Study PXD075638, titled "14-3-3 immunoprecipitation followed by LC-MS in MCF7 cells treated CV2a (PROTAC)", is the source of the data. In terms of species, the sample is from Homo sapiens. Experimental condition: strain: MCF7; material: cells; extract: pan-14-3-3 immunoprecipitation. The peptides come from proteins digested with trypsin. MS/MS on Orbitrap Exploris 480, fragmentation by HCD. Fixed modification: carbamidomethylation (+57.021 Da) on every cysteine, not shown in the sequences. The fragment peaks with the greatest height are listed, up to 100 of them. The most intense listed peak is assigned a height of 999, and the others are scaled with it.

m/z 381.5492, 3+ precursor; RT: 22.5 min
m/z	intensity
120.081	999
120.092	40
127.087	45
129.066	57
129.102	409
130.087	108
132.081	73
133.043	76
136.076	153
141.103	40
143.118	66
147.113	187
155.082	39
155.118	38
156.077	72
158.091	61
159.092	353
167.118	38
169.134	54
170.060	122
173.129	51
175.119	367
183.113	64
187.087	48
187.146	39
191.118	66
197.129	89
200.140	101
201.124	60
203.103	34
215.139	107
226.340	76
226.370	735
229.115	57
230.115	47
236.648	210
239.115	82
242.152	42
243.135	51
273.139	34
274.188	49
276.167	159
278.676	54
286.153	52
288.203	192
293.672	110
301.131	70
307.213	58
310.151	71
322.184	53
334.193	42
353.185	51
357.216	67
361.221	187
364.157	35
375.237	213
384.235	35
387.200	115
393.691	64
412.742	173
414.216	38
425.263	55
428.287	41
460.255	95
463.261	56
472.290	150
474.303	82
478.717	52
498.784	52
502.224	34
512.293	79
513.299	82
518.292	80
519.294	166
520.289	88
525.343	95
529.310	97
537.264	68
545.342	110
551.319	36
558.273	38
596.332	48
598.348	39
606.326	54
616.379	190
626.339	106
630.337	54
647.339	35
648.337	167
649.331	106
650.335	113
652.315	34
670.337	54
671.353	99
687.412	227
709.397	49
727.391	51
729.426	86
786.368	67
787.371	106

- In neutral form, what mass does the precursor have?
  (m/z − 1.00728) × 3 = 1141.626 Da.

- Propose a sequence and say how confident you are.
  LYHSLGPVTR (99%)

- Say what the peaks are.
  136.076 = Y immonium; 158.091 = y1-NH3; 175.119 = y1; 236.648 = y4++; 276.167 = y2; 375.237 = y3; 414.216 = b3; 472.290 = y4; 529.310 = y5; 671.353 = b6; 729.426 = y7

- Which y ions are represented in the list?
  y1, y2, y3, y4, y5 and y7.

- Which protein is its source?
  Ras-specific guanine nucleotide-releasing factor RalGPS2 (RALGPS2, Q86X27), residues 419 to 428.